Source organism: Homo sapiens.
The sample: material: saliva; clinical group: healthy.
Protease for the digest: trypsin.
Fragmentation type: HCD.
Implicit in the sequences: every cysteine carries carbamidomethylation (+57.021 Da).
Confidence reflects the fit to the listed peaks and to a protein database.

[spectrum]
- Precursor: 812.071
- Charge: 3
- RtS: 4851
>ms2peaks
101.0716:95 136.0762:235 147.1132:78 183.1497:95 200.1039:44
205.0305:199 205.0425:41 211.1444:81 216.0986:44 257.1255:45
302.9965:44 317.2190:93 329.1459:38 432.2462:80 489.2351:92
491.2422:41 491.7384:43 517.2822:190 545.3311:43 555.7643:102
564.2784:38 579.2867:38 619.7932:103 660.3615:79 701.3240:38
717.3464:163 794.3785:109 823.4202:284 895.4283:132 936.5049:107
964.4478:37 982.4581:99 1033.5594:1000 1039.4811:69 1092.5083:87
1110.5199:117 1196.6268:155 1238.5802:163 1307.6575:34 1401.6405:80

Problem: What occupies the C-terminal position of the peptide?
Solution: Lysine, written K.

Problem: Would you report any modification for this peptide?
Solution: Yes, the peptide is modified: deamidation on Q3.

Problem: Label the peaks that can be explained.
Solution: {"y1": 147.1132, "y3": 317.2190, "y4": 432.2462, "y5": 545.3311, "y6": 660.3615, "y7": 823.4202, "y8": 936.5049, "y9": 1033.5594, "y9²⁺": 517.2822, "y10": 1196.6268, "b2": 200.1039, "b3": 329.1459, "b5": 579.2867, "b7": 794.3785, "b8": 895.4283, "b9": 982.4581, "b9²⁺": 491.7384, "b10": 1110.5199, "b10²⁺": 555.7643, "b11": 1238.5802, "b11²⁺": 619.7932, "b12": 1401.6405, "b12²⁺": 701.3240, "y11-NH3": 1307.6575, "b9-H2O": 964.4478, "b10-H2O": 1092.5083, "internal PL-CO": 183.1497, "internal PL": 211.1444, "internal SQ": 216.0986, "internal QQ": 257.1255, "internal PLYD": 489.2351, "internal PLYDLD": 717.3464, "Imm-Q": 101.0716, "Imm-Y": 136.0762}

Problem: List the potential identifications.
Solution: AQQ(deam)IHSQTSQQYPLYDLDLGK
Match confidence: highly likely
Other candidates: AQ(deam)QIHSQTSQQYPLYDLDLGK [less likely]
The peaks do not settle the modification site.

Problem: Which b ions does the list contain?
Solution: b2, b3, b5, b7, b8, b9, b10, b11 and b12.